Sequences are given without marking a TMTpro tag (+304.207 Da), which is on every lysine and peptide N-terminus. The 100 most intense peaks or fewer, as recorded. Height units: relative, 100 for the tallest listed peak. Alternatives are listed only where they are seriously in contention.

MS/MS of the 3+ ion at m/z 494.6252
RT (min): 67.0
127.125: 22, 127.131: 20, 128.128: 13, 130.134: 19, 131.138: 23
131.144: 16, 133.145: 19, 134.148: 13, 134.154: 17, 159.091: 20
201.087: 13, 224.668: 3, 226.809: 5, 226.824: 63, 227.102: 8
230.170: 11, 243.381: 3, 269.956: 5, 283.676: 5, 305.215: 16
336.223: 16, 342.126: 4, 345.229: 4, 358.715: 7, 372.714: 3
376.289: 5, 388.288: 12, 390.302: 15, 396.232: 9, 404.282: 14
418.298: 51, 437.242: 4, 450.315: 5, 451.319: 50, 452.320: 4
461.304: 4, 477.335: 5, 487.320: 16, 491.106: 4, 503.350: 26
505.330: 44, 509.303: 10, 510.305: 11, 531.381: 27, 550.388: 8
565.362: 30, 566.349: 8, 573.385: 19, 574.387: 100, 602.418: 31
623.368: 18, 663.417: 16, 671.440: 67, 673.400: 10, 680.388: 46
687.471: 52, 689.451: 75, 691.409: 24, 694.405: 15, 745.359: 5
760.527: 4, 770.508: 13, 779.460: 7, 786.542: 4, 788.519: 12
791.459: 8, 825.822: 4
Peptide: LSWPENK
Certainty: almost certain, 99%
Elemental formula: C56[13C]14H110N12[15N]4O18
Monoisotopic mass: 1480.8535 Da
Explained intensity: 40%
Bond coverage: 6 of 6
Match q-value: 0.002
Source protein: Putative soluble lytic transglycosylase (mltE, Q6MNV6)
Position in protein: 463-469
Species: Bdellovibrio bacteriovorus
Observed mass: 1480.854 Da
Order taken from the database: none
Marked peaks: y1 (451.319) | y2 (565.362) | y3 (694.405) | y4 (791.459) | y4^2 (396.232) | b1 (418.298) | b2 (505.330) | b3 (691.409) | b2-18 (487.320) | b3-18 (673.400) | a1 (390.302) | a2 (477.335) | a3 (663.417) | immonium W (159.091) | intact tag (305.215) | reporter ion (127.125) | reporter ion (127.131) | reporter ion (128.128) | reporter ion (130.134) | reporter ion (131.138) | reporter ion (131.144) | reporter ion (133.145) | reporter ion (134.148) | reporter ion (134.154) | y1+i (452.320)

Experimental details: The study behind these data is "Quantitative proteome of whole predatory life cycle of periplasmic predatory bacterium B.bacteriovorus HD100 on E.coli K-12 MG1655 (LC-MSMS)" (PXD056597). The sample is from Bdellovibrio bacteriovorus HD100. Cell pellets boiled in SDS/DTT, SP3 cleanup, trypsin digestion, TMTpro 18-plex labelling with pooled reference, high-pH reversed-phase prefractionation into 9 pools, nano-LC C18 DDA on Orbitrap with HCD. Experimental condition: strain: HD100 and K-12 MG1655; material: cell pellet; genotype: wild type; medium: Ca/HEPES buffer. Protein digestion was performed with trypsin. Analysis was carried out on Orbitrap Fusion Lumos.